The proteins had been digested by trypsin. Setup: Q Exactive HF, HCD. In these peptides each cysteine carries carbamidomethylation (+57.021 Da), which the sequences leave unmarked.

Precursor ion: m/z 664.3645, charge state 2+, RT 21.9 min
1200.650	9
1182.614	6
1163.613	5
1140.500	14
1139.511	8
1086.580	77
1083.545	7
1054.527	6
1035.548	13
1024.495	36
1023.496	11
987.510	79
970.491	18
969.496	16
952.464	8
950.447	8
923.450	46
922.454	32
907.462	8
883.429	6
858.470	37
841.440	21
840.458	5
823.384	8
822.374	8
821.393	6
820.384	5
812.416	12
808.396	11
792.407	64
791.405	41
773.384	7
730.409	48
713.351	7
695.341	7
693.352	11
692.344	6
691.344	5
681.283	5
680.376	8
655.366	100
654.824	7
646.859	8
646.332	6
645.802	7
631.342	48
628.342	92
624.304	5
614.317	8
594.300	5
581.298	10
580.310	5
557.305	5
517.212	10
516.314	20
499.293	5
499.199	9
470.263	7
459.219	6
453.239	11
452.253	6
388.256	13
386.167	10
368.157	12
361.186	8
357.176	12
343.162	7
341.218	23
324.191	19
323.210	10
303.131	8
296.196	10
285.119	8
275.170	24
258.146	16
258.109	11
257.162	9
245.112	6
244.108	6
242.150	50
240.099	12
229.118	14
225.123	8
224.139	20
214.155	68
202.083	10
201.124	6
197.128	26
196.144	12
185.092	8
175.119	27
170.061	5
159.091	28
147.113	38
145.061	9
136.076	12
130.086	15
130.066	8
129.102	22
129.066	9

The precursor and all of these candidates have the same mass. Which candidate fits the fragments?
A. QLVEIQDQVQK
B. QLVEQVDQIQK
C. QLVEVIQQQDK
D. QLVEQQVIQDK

B - QLVEQVDQIQK. In terms of matched b and y ions, the counts are 8 for A, 13 for B, 7 for C and 8 for D.

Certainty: 99%
Annotated peaks: {"655.366": "parent-H2O++", "987.510": "y8+", "1086.580": "y9+", "214.155": "a2+", "242.150": "b2+", "631.342": "y5+", "730.409": "y6+", "923.450": "b8-NH3+", "147.113": "y1+", "858.470": "y7+", "275.170": "y2+", "341.218": "b3+", "129.102": "y1-H2O+", "841.440": "y7-NH3+", "224.139": "b2-H2O+", "516.314": "y4+", "324.191": "b3-NH3+", "970.491": "y8-NH3+", "258.146": "y2-NH3+", "969.496": "y8-H2O+", "130.086": "y1-NH3+", "229.118": "VE internal", "1035.548": "b9-H2O+", "388.256": "y3+", "357.176": "VEQ internal", "812.416": "b7+", "240.099": "EQ-H2O internal", "453.239": "b4-NH3+", "258.109": "EQ internal", "323.210": "b3-H2O+", "581.298": "b5-NH3+", "257.162": "y2-H2O+", "225.123": "b2-NH3+", "614.317": "y5-NH3+", "470.263": "b4+", "343.162": "QVD internal", "452.253": "b4-H2O+", "201.124": "VE-CO internal", "1163.613": "b10-H2O+", "499.293": "y4-NH3+", "840.458": "y7-H2O+", "580.310": "b5-H2O+"}